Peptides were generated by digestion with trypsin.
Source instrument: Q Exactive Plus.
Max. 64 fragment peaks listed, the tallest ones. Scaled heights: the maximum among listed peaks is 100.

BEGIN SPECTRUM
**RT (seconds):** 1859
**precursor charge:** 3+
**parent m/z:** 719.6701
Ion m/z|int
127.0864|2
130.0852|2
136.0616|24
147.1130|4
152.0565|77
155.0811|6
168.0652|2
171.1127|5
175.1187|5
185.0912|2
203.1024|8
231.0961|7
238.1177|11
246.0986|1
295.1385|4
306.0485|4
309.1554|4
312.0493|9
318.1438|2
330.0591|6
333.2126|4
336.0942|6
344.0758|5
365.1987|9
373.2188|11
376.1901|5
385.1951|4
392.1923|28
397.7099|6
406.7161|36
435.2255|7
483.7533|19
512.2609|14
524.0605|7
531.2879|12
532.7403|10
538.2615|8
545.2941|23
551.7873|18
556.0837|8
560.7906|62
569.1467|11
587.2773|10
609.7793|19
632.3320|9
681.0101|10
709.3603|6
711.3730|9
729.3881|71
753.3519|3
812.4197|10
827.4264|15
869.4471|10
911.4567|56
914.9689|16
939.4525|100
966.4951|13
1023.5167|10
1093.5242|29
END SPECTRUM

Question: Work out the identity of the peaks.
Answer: 127.09: internal-PG-CO; 155.08: internal-PG; 175.12: y1; 185.09: internal-PS; 203.10: a2; 231.10: b2; 309.16: internal-PGPG; 336.09: internal-PGT[Phospho]; 365.20: y7++; 373.22: y3; 406.72: y8-H3PO4++; 435.23: y9-H3PO4++; 483.75: y10-H3PO4++; 512.26: y11-H3PO4++; 531.29: y5; 532.74: y10++; 538.26: b11-H2O++; 560.79: y12-H3PO4++; 587.28: b5; 609.78: y12++; 632.33: y6; 711.37: y7-H2O; 729.39: y7; 753.35: b7-H2O; 812.42: y8-H3PO4; 869.45: y9-H3PO4; 911.46: a9; 914.97: y19-H3PO4++; 939.45: b9; 966.50: y10-H3PO4; 1023.52: y11-H3PO4; 1093.52: b11

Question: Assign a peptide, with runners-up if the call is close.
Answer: TEEARPSPAPGPGT[Phospho]PTGTPTR - 0.99

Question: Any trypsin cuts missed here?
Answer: Zero missed sites.